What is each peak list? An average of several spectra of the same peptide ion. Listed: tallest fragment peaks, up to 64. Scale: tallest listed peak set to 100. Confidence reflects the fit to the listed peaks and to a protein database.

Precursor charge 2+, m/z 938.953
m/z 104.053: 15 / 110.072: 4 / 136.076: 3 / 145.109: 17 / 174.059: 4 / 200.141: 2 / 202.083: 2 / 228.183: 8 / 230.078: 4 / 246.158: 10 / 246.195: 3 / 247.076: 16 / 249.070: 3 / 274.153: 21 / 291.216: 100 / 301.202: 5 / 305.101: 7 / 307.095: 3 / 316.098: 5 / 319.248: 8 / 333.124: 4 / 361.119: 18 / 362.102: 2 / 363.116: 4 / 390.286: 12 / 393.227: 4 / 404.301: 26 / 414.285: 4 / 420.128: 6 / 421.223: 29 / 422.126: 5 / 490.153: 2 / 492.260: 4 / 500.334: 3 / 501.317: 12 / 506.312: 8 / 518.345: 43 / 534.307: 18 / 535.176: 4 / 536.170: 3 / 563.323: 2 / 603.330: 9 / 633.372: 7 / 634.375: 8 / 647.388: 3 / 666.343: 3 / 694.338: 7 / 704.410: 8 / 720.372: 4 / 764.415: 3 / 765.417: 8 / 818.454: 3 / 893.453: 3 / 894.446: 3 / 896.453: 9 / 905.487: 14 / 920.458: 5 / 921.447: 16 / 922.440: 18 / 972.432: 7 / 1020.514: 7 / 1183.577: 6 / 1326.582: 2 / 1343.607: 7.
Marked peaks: 291.216 y1 | 390.286 y2 | 518.345 y3 | 647.388 y4 | 704.410 y5 | 818.454 y6 | 905.487 y7 | 1020.514 y8 | 1183.577 y9 | 1343.607 y10 | 274.153 b1 | 421.223 b2 | 534.307 b3 | 694.338 b4 | 972.432 b6 | 500.334 y3-18 | 501.317 y3-17 | 1326.582 y10-17 | 246.158 a1 | 393.227 a2 | 506.312 a3 | 666.343 a4 | 202.083 internal SN | 136.076 Imm-Y | 145.109 whole tag
Match: (itraq4)-EFIC(cam)YDSNGEQVK(itraq4) [99%]
Modifications: an iTRAQ 4-plex tag on the N-terminus, carbamidomethylation on C4 and an iTRAQ 4-plex tag on K13
Molecular formula: C76[13C]6H125N19[15N]2O27S

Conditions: Source organism: Plasmodium falciparum. The data were collected using HCD fragmentation.